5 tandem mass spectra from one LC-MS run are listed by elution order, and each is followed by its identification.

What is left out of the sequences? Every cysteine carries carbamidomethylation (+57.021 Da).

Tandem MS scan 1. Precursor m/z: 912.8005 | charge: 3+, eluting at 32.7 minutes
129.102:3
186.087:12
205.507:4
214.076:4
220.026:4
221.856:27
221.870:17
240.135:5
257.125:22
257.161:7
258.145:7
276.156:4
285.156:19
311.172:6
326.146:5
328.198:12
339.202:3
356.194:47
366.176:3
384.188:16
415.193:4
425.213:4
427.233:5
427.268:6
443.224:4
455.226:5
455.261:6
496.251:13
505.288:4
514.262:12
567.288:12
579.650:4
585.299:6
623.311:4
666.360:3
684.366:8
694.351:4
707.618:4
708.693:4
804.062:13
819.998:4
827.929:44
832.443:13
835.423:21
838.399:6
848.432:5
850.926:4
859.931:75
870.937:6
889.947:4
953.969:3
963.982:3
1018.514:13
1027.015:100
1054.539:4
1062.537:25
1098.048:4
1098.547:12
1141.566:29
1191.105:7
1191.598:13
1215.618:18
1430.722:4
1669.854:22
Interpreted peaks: y2+ = 276.16, y11+ = 1215.62, y14+ = 1430.72, y17+ = 1669.85, y17++ = 835.42, y18++ = 870.94, y22++ = 1027.02, y23++ = 1062.54, y24++ = 1098.05, y25++ = 1141.57, y26++ = 1191.11, b3+ = 186.09, b4+ = 285.16, b5+ = 356.19, b6+ = 455.26, b9+ = 684.37, y1-H2O+ = 129.10, y2-H2O+ = 258.15, y22-NH3++ = 1018.51, b9-H2O+ = 666.36, a4+ = 257.16, a5+ = 328.20, a6+ = 427.27, internal AAP = 240.14, internal AAPA = 311.17, internal PGSAA = 384.19, internal PAAGSA = 455.23, y26++ 13C = 1191.60
Assignment: GGAVAVSAAPGSAAPAAGSAPAAAEEKKDEK
Match probability: 90%
Modifications: none
Protein's organism: Homo sapiens

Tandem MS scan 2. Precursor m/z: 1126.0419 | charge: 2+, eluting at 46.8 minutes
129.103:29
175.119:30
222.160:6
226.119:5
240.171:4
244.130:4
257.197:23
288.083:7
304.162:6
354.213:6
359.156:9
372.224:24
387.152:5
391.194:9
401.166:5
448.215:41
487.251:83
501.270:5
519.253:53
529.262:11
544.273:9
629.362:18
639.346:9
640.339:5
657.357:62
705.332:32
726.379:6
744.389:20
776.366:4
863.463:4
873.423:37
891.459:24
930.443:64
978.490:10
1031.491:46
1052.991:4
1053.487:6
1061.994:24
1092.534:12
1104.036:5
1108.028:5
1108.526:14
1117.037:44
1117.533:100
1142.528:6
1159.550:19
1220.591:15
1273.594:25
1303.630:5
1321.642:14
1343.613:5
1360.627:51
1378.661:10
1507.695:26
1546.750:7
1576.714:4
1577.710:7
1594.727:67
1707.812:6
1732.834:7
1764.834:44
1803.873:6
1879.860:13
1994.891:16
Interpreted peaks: y1+ = 175.12, y2+ = 304.16, y3+ = 391.19, y4+ = 448.22, y5+ = 519.25, y6+ = 705.33, y7+ = 776.37, y8+ = 873.42, y9+ = 930.44, y10+ = 1031.49, y11+ = 1159.55, y12+ = 1273.59, y13+ = 1360.63, y14+ = 1507.70, y15+ = 1594.73, y16+ = 1707.81, y17+ = 1764.83, y18+ = 1879.86, y19+ = 1994.89, y20++ = 1061.99, b2+ = 257.20, b3+ = 372.22, b4+ = 487.25, b5+ = 544.27, b6+ = 657.36, b7+ = 744.39, b8+ = 891.46, b9+ = 978.49, b10+ = 1092.53, b11+ = 1220.59, b12+ = 1321.64, b13+ = 1378.66, b15+ = 1546.75, b16+ = 1732.83, b17+ = 1803.87, y11-NH3+ = 1142.53, y15-H2O+ = 1576.71, y15-NH3+ = 1577.71, y20-H2O++ = 1052.99, y20-NH3++ = 1053.49, b2-NH3+ = 240.17, b3-H2O+ = 354.21, b6-H2O+ = 639.35, b7-H2O+ = 726.38, b12-H2O+ = 1303.63, a6+ = 629.36, a8+ = 863.46, parent-H2O++ = 1117.04, parent-NH3++ = 1117.53, internal GPA = 226.12, internal KD = 244.13, internal DDG = 288.08, internal KDD = 359.16, internal DDGI = 401.17
Assignment: KKDDGISFSNQTGPAWAGSER
Match probability: 99%
Modifications: none
Protein's organism: Homo sapiens

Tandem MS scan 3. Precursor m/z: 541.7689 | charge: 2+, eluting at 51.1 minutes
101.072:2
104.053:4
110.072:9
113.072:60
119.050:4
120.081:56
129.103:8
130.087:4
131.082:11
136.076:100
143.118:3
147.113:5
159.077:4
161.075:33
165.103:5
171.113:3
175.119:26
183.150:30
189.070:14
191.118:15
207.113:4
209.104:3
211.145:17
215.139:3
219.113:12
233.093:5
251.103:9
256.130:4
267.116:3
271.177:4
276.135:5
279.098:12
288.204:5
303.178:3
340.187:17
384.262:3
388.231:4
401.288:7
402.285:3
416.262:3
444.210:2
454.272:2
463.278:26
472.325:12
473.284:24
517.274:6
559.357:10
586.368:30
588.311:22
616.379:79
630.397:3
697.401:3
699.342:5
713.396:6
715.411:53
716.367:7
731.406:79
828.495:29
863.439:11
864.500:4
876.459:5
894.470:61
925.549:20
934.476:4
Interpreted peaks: y1+ = 175.12, y2+ = 288.20, y3+ = 401.29, y4+ = 472.33, y5+ = 559.36, y6+ = 616.38, y7+ = 731.41, y8+ = 894.47, b2+ = 189.07, y2-NH3+ = 271.18, y3-NH3+ = 384.26, y7-H2O+ = 713.40, y8-H2O+ = 876.46, a2+ = 161.08, internal SA-CO = 131.08, internal SA = 159.08, internal YD-CO = 251.10, internal YD = 279.10, Imm-M = 104.05, Imm-Y = 136.08
Assignment: GMYDGSALIR
Match probability: 99%
Modifications: none
Protein's organism: Homo sapiens

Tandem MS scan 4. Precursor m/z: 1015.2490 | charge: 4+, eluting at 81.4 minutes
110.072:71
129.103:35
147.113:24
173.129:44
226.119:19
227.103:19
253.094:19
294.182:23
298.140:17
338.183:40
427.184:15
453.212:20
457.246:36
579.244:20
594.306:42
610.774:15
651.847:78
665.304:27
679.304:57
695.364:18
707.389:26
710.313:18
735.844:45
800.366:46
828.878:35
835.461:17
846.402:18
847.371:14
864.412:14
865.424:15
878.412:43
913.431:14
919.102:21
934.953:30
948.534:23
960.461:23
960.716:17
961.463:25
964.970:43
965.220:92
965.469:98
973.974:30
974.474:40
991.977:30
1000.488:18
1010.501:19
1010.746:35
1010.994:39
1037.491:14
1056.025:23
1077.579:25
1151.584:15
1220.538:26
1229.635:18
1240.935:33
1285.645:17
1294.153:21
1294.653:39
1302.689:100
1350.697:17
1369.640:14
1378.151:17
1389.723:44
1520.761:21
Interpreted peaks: y1+ = 147.11, y2+ = 294.18, y3+ = 457.25, y4+ = 594.31, y5+ = 707.39, y7+ = 948.53, y8+ = 1077.58, y10+ = 1302.69, y10++ = 651.85, y11+ = 1389.72, y11++ = 695.36, y12+ = 1520.76, y16++ = 973.97, y19++ = 1151.58, y21++ = 1229.64, y22++ = 1294.15, y23++ = 1350.70, b3+ = 338.18, b4+ = 453.21, b6+ = 710.31, b7+ = 847.37, b8+ = 960.46, b10+ = 1220.54, b10++ = 610.77, b11++ = 679.30, b12++ = 735.84, b13++ = 800.37, b14++ = 828.88, b15++ = 878.41, b16++ = 934.95, b17++ = 991.98, b18++ = 1056.03, b24++ = 1378.15, b24+++ = 919.10, y1-H2O+ = 129.10, y16-H2O++ = 964.97, b24-NH3++ = 1369.64, a2+ = 173.13, parent-H2O++++ = 1010.50, parent-NH3++++ = 1010.75, internal PQ = 226.12, internal PE = 227.10, internal HD = 253.09, internal PEA = 298.14, internal PEAE = 427.18, Imm-H = 110.07, b8+ 13C = 961.46, y16-H2O++ 13C = 965.47, y16++ 13C = 974.47, parent-NH3++++ 13C = 1010.99, y22++ 13C = 1294.65
Assignment: TVHDQEHIMEHLEGVINKPEAEMSPQELQLHYFK isolated at M+1
Match probability: 90%
Modifications: none
Protein's organism: Homo sapiens

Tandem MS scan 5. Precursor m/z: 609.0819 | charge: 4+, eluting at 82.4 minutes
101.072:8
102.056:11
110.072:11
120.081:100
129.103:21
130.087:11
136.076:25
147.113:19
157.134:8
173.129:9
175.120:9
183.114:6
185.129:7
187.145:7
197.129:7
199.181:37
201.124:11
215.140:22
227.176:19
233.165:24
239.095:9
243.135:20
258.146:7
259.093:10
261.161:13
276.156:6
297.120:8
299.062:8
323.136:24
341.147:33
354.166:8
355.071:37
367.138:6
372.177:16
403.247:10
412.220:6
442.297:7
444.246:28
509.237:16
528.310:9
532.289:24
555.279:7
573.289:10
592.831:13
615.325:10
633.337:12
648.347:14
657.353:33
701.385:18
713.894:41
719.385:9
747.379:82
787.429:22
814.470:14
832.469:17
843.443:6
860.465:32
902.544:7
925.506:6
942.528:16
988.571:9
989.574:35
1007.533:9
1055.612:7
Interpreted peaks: y1+ = 147.11, y2+ = 276.16, y4+ = 444.25, y5+ = 573.29, y6+ = 701.39, y7+ = 814.47, y8+ = 942.53, y9+ = 1055.61, y9++ = 528.31, y10++ = 592.83, y11++ = 657.35, y12++ = 713.89, y13++ = 787.43, b3+ = 403.25, b4+ = 532.29, b5+ = 633.34, b6+ = 747.38, b7+ = 860.47, b8+ = 1007.53, y1-H2O+ = 129.10, y1-NH3+ = 130.09, y2-H2O+ = 258.15, y5-H2O+ = 555.28, y8-NH3+ = 925.51, y11-H2O++ = 648.35, b5-H2O+ = 615.33, b7-NH3+ = 843.44, a6+ = 719.39, a7+ = 832.47, internal LE-CO = 215.14, internal LF-CO = 233.17, internal LE = 243.14, internal EE = 259.09, internal LF = 261.16, internal LEE-H2O = 354.17, internal LEE = 372.18, Imm-Q = 101.07, Imm-E = 102.06, Imm-F = 120.08
Assignment: RFVETNLFLEEIQIKEPAEK
Match probability: 99%
Modifications: none
Protein's organism: Homo sapiens

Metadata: The sample is from Homo sapiens. Fragmentation was done with HCD.